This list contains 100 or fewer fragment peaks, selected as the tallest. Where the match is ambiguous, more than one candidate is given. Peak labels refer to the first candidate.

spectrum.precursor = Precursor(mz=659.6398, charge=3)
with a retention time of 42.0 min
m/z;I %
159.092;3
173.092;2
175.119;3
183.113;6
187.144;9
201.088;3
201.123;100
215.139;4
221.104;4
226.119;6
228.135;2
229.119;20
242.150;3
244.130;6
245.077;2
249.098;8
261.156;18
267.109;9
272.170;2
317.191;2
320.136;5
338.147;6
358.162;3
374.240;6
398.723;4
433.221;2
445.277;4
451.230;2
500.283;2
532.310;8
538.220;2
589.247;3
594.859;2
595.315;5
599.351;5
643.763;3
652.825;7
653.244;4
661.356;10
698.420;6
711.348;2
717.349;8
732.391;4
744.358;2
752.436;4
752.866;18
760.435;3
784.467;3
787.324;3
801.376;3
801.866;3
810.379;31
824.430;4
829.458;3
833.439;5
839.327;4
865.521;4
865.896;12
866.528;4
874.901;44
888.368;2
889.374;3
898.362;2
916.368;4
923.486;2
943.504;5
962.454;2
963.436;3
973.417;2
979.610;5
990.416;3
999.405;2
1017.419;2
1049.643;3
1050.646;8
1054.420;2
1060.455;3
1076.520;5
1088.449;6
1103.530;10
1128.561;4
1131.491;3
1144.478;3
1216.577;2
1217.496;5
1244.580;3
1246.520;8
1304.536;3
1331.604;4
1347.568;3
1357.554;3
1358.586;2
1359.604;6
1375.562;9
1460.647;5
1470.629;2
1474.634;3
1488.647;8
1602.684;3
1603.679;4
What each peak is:
y2	261.156
y3	374.240
y4	445.277
y5	532.310
y6	661.356
y7	732.391
y8	833.439
y11++	595.315
y12++	652.825
y13++	717.349
y14++	752.866
y15++	810.379
y16++	874.901
b2	229.119
b3	358.162
b10	1144.478
b15	1603.679
y2-NH3	244.130
y14-NH3++	744.358
y15-H2O++	801.376
y15-NH3++	801.866
y16-H2O++	865.896
a2	201.123
int. TA	173.092
int. AE	201.088
int. LN	228.135
int. ED	245.077
Call: DLEDAEDRAETAESALNK [0.99]
PTMs: none; Chemical formula: C79H129N23O36; Calculated mass: 1975.8971 Da; Error: +0.3 ppm; Explained intensity: 54%; Cleavages seen: 13 of 17; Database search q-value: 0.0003; Order taken from the database: D1-L2, R8-E10, N17-K18

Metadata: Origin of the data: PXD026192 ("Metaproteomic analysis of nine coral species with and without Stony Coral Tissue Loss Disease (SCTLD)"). Sample details: organism: Dichocoenia stokesii; material: coral nubbin (tissue with skeleton). Proteins were digested with trypsin. Mass spectrometer: Orbitrap Fusion Lumos.